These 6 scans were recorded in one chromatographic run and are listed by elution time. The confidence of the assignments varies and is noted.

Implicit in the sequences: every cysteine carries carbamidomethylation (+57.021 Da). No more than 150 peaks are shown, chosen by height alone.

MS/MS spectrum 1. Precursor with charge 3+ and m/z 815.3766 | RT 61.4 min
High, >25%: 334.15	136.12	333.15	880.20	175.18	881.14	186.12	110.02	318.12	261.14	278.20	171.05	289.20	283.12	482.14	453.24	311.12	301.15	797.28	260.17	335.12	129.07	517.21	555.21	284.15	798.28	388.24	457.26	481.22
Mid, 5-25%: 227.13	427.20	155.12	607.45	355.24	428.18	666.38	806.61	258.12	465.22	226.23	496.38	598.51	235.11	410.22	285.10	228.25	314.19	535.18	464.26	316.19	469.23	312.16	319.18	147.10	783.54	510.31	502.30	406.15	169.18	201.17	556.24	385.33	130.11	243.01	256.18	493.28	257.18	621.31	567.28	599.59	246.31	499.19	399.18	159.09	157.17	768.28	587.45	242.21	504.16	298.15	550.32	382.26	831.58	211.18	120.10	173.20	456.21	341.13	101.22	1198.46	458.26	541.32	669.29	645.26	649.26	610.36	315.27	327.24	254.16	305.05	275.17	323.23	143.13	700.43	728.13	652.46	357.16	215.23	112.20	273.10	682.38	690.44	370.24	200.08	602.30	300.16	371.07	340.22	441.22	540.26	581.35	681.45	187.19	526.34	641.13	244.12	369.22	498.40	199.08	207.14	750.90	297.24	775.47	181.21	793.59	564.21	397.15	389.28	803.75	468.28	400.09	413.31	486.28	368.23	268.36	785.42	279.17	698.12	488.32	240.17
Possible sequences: not identified

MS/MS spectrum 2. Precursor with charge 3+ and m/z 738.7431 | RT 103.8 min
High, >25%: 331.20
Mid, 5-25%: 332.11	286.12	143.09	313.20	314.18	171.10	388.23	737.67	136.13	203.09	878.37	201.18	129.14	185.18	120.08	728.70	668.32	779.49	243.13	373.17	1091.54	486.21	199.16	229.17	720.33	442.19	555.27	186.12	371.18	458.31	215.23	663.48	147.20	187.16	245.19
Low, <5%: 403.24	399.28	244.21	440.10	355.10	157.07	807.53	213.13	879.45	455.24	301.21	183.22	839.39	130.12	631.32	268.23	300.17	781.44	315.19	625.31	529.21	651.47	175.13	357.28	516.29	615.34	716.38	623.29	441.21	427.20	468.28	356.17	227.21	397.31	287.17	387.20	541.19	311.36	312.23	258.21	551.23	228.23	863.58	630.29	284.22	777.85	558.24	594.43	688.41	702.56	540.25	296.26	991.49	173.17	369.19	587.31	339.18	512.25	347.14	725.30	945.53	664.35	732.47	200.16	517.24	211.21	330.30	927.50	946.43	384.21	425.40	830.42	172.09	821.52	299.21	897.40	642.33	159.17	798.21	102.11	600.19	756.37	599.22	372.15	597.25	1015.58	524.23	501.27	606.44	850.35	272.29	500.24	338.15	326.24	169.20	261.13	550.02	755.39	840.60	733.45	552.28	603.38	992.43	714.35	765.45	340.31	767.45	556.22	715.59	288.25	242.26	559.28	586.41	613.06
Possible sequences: unidentified

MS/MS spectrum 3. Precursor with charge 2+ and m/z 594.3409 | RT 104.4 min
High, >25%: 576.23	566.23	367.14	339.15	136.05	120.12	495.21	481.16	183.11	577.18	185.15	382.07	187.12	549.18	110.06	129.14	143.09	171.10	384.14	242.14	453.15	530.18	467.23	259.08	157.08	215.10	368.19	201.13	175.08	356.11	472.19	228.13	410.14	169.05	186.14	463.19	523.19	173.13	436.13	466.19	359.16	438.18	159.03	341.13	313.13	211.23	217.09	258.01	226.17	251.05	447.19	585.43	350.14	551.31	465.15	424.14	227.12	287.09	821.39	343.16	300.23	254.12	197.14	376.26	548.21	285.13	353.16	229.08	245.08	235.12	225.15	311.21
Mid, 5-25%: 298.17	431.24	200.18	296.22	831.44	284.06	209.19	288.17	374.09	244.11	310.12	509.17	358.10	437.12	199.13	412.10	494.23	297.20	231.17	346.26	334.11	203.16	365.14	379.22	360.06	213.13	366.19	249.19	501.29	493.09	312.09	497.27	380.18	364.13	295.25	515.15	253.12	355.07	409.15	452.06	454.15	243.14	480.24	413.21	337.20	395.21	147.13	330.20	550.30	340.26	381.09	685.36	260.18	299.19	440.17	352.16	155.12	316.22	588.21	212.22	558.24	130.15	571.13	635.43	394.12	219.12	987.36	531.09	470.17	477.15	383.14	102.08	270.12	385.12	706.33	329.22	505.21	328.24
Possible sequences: none found

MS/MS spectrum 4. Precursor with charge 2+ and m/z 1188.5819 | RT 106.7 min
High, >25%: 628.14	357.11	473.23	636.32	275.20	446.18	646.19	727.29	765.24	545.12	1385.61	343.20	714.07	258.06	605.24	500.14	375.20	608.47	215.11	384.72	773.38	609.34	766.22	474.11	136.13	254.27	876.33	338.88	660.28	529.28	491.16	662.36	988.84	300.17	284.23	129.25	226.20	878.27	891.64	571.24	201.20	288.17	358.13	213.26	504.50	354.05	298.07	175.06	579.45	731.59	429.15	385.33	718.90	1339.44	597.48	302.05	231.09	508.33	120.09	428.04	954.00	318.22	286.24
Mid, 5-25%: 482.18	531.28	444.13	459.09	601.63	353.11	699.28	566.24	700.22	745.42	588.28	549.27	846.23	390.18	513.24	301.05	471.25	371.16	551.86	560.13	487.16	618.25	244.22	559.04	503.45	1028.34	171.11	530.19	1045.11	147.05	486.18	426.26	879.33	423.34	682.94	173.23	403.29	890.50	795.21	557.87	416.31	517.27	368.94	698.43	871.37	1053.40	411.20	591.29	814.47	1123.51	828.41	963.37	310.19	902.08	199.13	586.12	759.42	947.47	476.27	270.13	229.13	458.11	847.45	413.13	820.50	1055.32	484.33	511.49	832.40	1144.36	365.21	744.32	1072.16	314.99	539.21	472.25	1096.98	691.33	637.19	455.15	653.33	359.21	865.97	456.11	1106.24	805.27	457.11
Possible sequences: unidentified

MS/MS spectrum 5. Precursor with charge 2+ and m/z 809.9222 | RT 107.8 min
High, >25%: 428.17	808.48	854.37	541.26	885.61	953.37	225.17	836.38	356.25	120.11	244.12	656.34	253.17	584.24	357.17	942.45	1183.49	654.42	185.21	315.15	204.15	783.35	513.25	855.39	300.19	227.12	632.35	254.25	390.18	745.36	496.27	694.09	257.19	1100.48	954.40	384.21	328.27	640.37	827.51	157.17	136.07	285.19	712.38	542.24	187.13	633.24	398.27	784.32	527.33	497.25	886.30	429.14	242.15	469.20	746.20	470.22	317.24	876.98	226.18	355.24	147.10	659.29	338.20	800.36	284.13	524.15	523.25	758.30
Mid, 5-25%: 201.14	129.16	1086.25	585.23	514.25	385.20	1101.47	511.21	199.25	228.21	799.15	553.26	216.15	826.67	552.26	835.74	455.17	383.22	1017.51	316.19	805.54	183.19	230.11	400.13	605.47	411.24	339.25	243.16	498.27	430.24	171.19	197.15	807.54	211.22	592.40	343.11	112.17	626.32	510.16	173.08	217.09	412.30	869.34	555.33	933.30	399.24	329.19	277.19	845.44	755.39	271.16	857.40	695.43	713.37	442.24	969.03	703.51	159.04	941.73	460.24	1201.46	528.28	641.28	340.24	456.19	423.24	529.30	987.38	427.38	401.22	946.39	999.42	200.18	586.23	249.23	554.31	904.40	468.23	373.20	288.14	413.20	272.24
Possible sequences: not identified

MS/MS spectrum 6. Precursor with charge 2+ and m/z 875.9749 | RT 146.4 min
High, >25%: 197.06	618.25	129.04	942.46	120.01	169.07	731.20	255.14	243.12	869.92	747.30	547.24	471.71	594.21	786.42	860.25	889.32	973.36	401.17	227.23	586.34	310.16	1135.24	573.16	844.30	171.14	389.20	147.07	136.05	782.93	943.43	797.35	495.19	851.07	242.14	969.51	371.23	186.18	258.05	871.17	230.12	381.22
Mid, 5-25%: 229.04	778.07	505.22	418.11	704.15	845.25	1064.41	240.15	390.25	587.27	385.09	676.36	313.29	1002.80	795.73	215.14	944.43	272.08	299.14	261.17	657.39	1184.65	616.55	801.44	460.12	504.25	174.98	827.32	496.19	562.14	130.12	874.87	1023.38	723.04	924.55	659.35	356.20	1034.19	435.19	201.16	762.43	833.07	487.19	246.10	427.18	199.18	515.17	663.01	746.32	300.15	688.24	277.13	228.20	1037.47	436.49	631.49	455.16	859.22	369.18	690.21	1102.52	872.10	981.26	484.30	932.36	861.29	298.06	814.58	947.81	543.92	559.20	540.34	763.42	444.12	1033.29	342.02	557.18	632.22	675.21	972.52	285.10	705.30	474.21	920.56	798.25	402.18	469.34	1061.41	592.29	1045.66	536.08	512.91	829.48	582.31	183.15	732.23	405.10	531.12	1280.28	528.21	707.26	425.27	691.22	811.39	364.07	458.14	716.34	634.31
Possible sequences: unknown

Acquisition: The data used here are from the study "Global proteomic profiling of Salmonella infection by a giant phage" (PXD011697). The sample derives from Salmonella phage SPN3US. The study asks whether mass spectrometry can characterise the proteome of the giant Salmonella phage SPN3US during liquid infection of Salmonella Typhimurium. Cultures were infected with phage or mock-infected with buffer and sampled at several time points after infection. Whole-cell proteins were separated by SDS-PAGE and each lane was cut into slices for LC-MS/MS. The sample: material: cells; medium: M9CA medium with glucose. The proteins were cleaved with trypsin. The mass spectrometer used for acquisition was Orbitrap Fusion Lumos. Fragment m/z values are accurate only to about 0.5.